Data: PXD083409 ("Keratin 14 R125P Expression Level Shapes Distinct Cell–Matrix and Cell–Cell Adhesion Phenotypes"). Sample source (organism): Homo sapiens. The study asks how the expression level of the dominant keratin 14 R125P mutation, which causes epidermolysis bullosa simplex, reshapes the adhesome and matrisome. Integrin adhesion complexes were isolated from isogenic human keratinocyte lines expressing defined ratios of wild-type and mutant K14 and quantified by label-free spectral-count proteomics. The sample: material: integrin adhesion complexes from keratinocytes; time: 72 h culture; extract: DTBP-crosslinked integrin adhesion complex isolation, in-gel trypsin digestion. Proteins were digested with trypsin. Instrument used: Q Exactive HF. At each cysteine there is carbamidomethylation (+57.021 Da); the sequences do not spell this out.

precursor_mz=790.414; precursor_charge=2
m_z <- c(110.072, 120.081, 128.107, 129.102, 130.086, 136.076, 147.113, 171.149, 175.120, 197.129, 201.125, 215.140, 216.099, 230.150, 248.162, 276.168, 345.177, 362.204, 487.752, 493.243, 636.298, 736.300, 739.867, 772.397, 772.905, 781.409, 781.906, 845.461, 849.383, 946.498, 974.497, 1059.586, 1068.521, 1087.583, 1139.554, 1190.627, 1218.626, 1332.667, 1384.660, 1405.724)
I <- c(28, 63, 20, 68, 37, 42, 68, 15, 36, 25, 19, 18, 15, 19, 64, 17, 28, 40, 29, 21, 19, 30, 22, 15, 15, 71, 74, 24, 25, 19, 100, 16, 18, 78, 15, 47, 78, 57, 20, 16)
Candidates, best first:
#1 [Acetyl]-LLREYQELMNTK [0.45]
#2 anything else [0.55]
Measured neutral mass: 1578.813 Da
Annotated peaks:
- 147.11: y1
- 248.16: y2
- 362.20: y3
- 493.24: y4
- 845.46: b6
- 974.50: b7
- 487.75: b7²⁺
- 1087.58: b8
- 1218.63: b9
- 1332.67: b10
- 129.10: y1-H2O
- 130.09: y1-NH3
- 230.15: y2-H2O
- 345.18: y3-NH3
- 128.11: a1
- 946.50: a7
- 1059.59: a8
- 1190.63: a9
- 781.41: parent-H2O²⁺
- 781.91: parent-NH3²⁺
- 216.10: int. NT
- 136.08: immonium Y